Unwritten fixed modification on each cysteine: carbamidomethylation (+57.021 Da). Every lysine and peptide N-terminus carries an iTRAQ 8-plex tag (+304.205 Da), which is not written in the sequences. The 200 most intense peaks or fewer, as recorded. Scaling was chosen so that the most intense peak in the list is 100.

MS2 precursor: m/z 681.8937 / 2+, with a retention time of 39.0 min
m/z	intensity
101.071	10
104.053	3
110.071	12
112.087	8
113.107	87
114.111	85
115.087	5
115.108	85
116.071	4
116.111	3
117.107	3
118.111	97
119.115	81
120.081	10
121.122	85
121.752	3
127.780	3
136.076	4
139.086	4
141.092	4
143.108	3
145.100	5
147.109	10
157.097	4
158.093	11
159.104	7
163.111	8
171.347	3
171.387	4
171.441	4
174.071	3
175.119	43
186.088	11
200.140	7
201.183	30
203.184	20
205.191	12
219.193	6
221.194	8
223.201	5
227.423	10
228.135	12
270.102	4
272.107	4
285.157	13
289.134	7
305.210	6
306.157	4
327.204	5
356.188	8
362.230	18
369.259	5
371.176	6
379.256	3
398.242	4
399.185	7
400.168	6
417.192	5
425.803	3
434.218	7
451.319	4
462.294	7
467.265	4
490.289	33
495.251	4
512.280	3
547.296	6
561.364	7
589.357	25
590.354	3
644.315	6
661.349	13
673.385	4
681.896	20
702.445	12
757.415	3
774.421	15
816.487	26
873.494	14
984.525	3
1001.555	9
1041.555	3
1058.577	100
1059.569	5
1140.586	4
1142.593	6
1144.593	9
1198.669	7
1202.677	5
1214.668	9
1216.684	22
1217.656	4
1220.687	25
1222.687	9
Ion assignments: y1 +R (175.119), y2 +M (306.157), y3 +Q (434.218), y4 +I (547.296), y5 +N (661.349), y6 +L (774.421), y7 +V (873.494), y8 +Q (1001.555), b1 +G (362.230), b2 +Q (490.289), b3 +V (589.357), b4 +L (702.445), b5 +N (816.487), y1-NH3 (158.093), y2-NH3 (289.134), y3-NH3 (417.192), y5-NH3 (644.315), y6-NH3 (757.415), y8-NH3 (984.525), a2 (462.294), a3 (561.364), parent-NH3++ (673.385), parent++ (681.896), NIQ internal (356.188), immonium Q (101.071), immonium M (104.053), immonium R-NH3 (112.087), tag ion (305.210), reporter (113.107), reporter (114.111), reporter (115.108), reporter (116.111), reporter (117.107), reporter (118.111), reporter (119.115), reporter (121.122)
Proposed peptides:
#1 GQVLNIQMR [99%]
Mods: only the fixed ones
Chemical formula: C51[13C]7H103N18[15N]O16S
Precursor error: -2.0 ppm
Cleavages seen: 8 of 8
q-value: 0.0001
Neutral mass: 1361.773 Da
Order taken from the database: none

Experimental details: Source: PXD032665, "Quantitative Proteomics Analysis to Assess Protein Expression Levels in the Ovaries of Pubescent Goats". The biological material was derived from Capra hircus. Conditions of this sample: strain: Anhui white goat; material: ovary; itraq mix: prepubertal and pubertal ovaries. The proteins underwent trypsin digestion. The measurements were made on Q Exactive HF.